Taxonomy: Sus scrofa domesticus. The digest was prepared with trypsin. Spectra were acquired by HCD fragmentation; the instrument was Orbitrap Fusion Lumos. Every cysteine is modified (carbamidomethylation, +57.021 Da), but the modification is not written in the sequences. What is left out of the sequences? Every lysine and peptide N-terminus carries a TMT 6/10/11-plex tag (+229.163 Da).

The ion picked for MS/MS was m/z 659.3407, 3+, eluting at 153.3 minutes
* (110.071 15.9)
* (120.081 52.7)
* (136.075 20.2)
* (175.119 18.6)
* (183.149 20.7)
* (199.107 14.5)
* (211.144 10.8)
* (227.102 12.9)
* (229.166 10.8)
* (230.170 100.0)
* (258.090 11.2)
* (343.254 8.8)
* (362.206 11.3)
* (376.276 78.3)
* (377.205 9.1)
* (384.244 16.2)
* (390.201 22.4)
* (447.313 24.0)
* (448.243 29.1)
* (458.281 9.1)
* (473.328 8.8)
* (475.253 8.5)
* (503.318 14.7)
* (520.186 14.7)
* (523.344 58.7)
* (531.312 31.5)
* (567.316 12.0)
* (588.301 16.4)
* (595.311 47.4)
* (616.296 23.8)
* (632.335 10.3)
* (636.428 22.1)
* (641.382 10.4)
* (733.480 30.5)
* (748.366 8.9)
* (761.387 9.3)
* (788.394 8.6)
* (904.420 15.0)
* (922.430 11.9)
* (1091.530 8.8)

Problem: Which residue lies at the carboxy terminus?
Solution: Lysine (K)

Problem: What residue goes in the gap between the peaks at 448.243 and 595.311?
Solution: The spacing comes out at 147.068. That corresponds to phenylalanine (F), residue mass 147.068.

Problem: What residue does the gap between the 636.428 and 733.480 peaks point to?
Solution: Gap 97.052: proline (P), residue mass 97.053.

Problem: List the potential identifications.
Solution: M[+15.9949]AFPCFDEPLFK (almost certain)

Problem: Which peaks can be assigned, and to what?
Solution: 120.081: Imm-F; 230.170: tag ion; 376.276: y1; 377.205: b1; 384.244: b2-CH4SO; 448.243: b2; 520.186: int(PCFD); 523.344: y2; 531.312: b3-CH4SO; 567.316: a3; 595.311: b3; 636.428: y3; 733.480: y4; 788.394: b5-CH4SO

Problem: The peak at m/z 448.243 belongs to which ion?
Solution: The peak at m/z 448.243 belongs to b2, i.e. the first 2 residues (MA), charge 1+.